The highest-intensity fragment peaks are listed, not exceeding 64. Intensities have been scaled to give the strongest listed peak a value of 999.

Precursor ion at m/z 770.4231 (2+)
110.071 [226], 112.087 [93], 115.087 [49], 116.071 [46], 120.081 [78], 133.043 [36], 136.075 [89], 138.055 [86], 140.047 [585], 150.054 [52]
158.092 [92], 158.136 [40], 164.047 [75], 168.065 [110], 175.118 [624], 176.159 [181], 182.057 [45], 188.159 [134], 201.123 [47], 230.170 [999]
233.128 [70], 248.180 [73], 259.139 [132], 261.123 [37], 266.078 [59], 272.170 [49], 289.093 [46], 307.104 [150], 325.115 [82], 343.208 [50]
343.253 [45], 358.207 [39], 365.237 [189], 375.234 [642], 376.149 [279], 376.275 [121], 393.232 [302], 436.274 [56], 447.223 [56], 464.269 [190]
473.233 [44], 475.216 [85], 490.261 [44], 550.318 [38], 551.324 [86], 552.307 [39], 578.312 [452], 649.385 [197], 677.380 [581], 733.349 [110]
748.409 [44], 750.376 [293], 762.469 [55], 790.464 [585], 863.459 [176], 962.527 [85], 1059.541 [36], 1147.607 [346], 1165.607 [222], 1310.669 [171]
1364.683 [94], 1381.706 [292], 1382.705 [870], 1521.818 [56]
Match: [+229.1629]-YANVLPYDVTR (confident, 99%)
Molecular formula: C68[13C]4H111N16[15N]O20
Calculated mass: 1538.8296 Da
Mass error: +1.3 ppm
Intensity explained: 64%
Cleavages seen: 8 of 10
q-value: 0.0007
Taxon: Nematostella vectensis
Interpreted peaks:
  112.087 Imm-R-NH3
  136.075 Imm-Y
  158.092 y1-NH3
  175.118 y1
  201.123 int. VT
  230.170 intact tag
  233.128 int. PY-CO
  259.139 y2-NH3
  261.123 int. PY
  358.207 y3-NH3
  365.237 a1
  375.234 y3
  376.149 int. PYD
  393.232 b1
  436.274 a2
  464.269 b2
  473.233 y4-NH3
  475.216 int. PYDV
  490.261 y4
  550.318 a3
  578.312 b3
  649.385 a4
  677.380 b4
  733.349 y6-NH3
  750.376 y6
  762.469 a5
  790.464 b5
  863.459 y7
  962.527 y8
  1059.541 y9-NH3
  1147.607 y10
  1165.607 b8

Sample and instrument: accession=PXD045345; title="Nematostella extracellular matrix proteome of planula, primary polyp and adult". This sample is of Nematostella vectensis origin. Sample details: material: decellularized mesoglea (extracellular matrix). enzyme=trypsin. Instrument: Q Exactive.